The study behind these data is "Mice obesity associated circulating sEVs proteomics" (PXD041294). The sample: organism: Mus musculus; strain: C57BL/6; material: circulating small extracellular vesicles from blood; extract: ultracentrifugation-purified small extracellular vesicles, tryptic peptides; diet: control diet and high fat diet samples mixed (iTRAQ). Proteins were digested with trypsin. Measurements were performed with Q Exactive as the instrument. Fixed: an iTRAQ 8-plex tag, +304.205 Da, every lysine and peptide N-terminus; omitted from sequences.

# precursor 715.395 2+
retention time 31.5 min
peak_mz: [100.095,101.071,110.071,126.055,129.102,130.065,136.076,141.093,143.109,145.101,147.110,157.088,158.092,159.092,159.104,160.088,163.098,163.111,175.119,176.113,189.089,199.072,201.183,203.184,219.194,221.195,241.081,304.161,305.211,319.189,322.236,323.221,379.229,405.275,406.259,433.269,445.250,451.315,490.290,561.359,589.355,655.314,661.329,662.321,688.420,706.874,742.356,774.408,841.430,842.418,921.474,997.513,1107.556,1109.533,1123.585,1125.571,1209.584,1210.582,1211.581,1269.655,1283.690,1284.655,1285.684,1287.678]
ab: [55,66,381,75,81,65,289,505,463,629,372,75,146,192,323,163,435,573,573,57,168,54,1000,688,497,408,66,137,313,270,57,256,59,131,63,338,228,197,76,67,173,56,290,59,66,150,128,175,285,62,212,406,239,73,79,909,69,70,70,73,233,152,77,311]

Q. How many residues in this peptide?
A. 10 residues.

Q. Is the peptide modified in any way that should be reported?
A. Nope.

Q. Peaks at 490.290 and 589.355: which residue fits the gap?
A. The match is valine (V): gap 99.065, residue mass 99.068.

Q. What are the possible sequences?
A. QGVVSVMSYR 0.99

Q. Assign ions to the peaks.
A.
101.071  Q immonium
136.076  Y immonium
158.092  y1-NH3
175.119  y1
305.211  intact tag
405.275  a1
433.269  b1
490.290  b2
561.359  a3
589.355  b3
655.314  y5
688.420  b4
706.874  precursor-NH3^2
742.356  y6
841.430  y7
997.513  y9

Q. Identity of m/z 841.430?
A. At m/z 841.430: y7, corresponding to the last 7 residues (VSVMSYR), charge 1+.